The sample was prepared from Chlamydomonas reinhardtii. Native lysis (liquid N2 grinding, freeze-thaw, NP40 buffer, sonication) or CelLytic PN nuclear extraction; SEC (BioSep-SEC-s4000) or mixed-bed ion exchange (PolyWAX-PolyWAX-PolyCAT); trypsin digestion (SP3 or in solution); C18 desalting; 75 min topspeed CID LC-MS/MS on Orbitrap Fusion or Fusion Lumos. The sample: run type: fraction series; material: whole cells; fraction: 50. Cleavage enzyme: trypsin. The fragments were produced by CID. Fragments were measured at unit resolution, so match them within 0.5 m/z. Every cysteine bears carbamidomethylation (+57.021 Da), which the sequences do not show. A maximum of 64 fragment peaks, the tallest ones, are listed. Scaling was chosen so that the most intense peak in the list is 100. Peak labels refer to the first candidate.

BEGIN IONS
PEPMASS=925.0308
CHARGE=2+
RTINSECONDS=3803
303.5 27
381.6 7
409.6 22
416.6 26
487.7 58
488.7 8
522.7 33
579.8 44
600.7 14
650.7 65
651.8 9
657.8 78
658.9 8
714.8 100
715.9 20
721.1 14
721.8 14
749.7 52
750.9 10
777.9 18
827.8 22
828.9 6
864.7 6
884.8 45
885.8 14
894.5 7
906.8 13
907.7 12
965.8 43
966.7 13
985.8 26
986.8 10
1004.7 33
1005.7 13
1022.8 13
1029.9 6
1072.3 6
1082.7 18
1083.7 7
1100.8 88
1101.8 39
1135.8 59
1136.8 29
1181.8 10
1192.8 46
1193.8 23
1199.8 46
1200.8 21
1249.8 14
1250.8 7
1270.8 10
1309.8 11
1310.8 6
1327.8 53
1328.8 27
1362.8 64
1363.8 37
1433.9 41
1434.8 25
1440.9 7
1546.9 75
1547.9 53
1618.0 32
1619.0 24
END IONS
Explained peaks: 303.5 [y_3]; 416.6 [y_4]; 487.7 [y_5]; 657.8 [y_7]; 714.8 [y_8]; 827.8 [y_9]; 884.8 [y_10]; 985.8 [y_11]; 1100.8 [y_12]; 1199.8 [y_13]; 1270.8 [y_14]; 1327.8 [y_15]; 1440.9 [y_16]; 721.1 [y_16(2+)]; 777.9 [y_17(2+)]; 409.6 [b_4]; 522.7 [b_5]; 579.8 [b_6]; 650.7 [b_7]; 749.7 [b_8]; 864.7 [b_9]; 965.8 [b_10]; 1022.8 [b_11]; 1135.8 [b_12]; 1192.8 [b_13]; 1249.8 [b_14]; 1362.8 [b_15]; 1433.9 [b_16]; 1546.9 [b_17]; 1618.0 [b_18]; 1082.7 [y_12-H2O]; 1181.8 [y_13-H2O]; 1004.7 [b_11-H2O]; 381.6 [a_4]; 721.8 [a_8]; 600.7 [y_6 or y_13(2+)]; 488.7 [y_5 M+1]; 651.8 [b_7 M+1]; 658.9 [y_7 M+1]; 715.9 [y_8 M+1]; 750.9 [b_8 M+1]; 828.9 [y_9 M+1]; 885.8 [y_10 M+1]; 966.7 [b_10 M+1]; 986.8 [y_11 M+1]; 1101.8 [y_12 M+1]; 1136.8 [b_12 M+1]; 1193.8 [b_13 M+1]; 1200.8 [y_13 M+1]; 1250.8 [b_14 M+1]; 1328.8 [y_15 M+1]; 1363.8 [b_15 M+1]; 1434.8 [b_16 M+1]; 1547.9 [b_17 M+1]; 1619.0 [b_18 M+1]
Proposed sequence: (pyro)-QALLLGAVDTGLGGIAIAGR
Conf.: very strong, 99%
PTMs: cyclisation to pyroglutamate on the N-terminus | Error: +0.1 ppm | Explained intensity: 96% | Bonds covered: 16 of 19 | Protein: Mg-protoporphyrin IX chelatase (CHLRE_05g242000v5, A8I531) | Location: 99-118 | Species: Chlamydomonas reinhardtii | Order taken from the database: Q1-L3, G19-R20